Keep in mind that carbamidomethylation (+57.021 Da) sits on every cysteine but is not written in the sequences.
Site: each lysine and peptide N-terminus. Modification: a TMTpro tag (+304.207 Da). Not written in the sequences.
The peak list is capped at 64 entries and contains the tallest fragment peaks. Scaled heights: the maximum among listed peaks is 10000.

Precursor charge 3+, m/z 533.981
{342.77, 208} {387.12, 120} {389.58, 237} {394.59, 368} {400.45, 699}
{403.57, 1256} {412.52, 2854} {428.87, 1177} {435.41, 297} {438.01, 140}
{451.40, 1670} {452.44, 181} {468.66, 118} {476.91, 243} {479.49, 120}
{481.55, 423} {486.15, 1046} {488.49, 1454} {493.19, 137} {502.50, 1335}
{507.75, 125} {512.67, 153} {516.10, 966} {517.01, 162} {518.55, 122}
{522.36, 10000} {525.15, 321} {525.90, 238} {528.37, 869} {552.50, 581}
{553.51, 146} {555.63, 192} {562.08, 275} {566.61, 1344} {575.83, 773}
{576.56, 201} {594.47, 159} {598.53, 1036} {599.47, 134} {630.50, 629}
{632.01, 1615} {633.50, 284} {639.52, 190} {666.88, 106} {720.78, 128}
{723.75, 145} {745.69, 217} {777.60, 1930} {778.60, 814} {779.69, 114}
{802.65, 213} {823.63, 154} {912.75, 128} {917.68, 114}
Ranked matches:
1. EPVFPSSTK	98%
Chemical formula: C61[13C]14H120N12[15N]4O21
Theoretical neutral mass: 1598.9165 Da
Matched intensity: 43%
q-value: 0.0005
Residues whose order the peaks leave open: E1-V3, P5-S6
Labelled peaks: {"389.58": "b4++", "403.57": "y5-H2O++", "412.52": "y5++", "428.87": "b5-H2O++", "451.40": "y1", "452.44": "y1 isotope", "476.91": "y6-H2O++", "481.55": "b6++", "486.15": "y6++", "516.10": "b7-H2O++", "525.15": "b7++", "528.37": "precursor-H2O+++", "552.50": "y2", "553.51": "y2 isotope", "566.61": "b8-H2O++", "630.50": "b3", "777.60": "b4", "778.60": "b4 isotope"}

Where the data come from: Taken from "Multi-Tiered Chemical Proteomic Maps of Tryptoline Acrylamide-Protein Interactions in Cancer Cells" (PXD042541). The sample under study is from Homo sapiens. Sample conditions: strain: Ramos; material: cells. The digest was prepared with trypsin. The data were collected using CID fragmentation. The fragment scans are low resolution (about ±0.5 m/z).